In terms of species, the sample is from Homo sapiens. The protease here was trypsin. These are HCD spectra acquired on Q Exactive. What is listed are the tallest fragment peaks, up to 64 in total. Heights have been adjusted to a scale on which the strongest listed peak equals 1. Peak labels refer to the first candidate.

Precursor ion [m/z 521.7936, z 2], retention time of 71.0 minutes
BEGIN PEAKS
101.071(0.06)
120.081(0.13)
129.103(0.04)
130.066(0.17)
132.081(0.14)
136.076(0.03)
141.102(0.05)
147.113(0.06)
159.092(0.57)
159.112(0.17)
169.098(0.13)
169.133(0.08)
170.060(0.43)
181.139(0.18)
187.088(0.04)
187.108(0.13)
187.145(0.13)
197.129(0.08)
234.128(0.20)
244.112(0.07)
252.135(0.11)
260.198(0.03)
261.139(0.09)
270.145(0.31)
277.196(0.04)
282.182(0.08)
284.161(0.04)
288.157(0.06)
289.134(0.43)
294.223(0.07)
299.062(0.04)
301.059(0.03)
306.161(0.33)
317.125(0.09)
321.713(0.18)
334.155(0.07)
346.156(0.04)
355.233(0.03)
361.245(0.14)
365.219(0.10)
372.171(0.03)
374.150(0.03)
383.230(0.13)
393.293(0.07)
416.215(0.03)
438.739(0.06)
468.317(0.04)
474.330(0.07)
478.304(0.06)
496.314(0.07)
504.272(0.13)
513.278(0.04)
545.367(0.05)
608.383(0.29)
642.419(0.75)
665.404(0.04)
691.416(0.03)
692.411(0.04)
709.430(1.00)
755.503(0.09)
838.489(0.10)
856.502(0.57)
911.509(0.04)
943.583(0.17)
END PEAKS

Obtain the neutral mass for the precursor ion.
By the relation M = (m/z − 1.00728) × 2, M is 1041.573 Da.

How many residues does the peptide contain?
Residue count: 8.

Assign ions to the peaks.
181.139 y1; 294.223 y2; 393.293 y3; 608.383 y5; 709.430 y6; 856.502 y7; 334.155 b2; 277.196 y2-NH3; 691.416 y6-H2O; 838.489 y7-H2O; 306.161 a2; 513.278 precursor-NH3^2; 416.215 int(TSQV); 101.071 imm Q; 120.081 imm F; 159.092 imm W

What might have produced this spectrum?
WFTSQVIR[Label:13C(6)]
Match probability: 99%

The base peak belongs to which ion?
Ion y6 is the peak at m/z 709.430: the last 6 residues (TSQVIR), charge 1+.

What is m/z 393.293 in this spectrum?
The ion y3 accounts for m/z 393.293: the last 3 residues (VIR), charge 1+.